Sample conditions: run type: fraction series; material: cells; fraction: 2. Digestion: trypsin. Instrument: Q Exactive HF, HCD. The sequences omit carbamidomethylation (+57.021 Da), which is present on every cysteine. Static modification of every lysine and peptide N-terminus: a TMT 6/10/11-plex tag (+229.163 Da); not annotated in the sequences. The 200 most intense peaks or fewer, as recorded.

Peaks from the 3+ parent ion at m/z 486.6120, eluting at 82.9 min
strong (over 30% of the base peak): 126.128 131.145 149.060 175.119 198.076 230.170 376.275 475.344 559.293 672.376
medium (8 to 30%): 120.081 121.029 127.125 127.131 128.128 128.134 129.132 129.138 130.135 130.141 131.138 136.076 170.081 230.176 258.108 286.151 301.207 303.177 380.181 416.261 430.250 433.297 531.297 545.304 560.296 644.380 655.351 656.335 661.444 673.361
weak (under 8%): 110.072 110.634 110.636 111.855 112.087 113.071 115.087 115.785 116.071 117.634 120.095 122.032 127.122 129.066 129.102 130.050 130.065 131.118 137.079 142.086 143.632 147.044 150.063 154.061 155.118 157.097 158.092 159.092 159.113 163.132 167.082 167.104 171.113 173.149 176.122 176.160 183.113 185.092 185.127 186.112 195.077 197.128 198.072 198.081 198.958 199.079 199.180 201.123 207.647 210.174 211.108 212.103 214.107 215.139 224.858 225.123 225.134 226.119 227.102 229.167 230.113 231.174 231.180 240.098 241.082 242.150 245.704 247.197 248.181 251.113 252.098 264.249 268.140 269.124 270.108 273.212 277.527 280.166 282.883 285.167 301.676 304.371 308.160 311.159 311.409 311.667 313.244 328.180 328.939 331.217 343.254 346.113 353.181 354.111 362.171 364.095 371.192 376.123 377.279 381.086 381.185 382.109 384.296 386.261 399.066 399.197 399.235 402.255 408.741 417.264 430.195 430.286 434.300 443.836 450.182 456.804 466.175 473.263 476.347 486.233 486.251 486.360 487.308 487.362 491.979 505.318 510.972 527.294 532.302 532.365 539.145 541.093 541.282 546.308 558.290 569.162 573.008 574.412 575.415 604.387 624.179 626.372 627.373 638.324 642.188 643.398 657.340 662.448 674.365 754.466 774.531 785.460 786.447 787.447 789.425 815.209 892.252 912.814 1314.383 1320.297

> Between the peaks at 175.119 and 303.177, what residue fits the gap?
The separation is 128.058, consistent with glutamine (Q) at residue mass 128.059.

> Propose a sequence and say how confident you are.
AEELIQEIQR (almost certain, 99%)

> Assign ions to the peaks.
559.293,b3
672.376,b4
230.170,whole tag
126.128,reporter ion
131.145,reporter ion
175.119,y1
531.297,a3
129.138,reporter ion
673.361,y5
430.250,b2
127.125,reporter ion
128.128,reporter ion
127.131,reporter ion
545.304,y4
129.132,reporter ion
130.135,reporter ion
131.138,reporter ion
644.380,a4
128.134,reporter ion
416.261,y3
130.141,reporter ion
286.151,y2-17
560.296,b3 M+1
656.335,y5-17
301.207,b1
303.177,y2
655.351,y5-18
158.092,y1-17
112.087,R-17 immonium
674.365,y5 M+1
402.255,a2
532.302,a3 M+1
273.212,a1
785.460,b5
328.180,y5-18(2+)
371.192,internal IQE
657.340,y5-17 M+1
786.447,y6
399.235,y3-17
417.264,y3 M+1
546.308,y4 M+1
787.447,y6 M+1
353.181,internal IQE-18
527.294,y4-18
127.122,reporter ion
285.167,y2-18
231.174,whole tag M+1
176.122,y1 M+1
541.282,b3-18

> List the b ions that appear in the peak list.
b1, b2, b3, b4 and b5.

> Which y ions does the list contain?
y1, y2, y3, y4, y5 and y6.

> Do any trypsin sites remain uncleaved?
Missed sites: 0.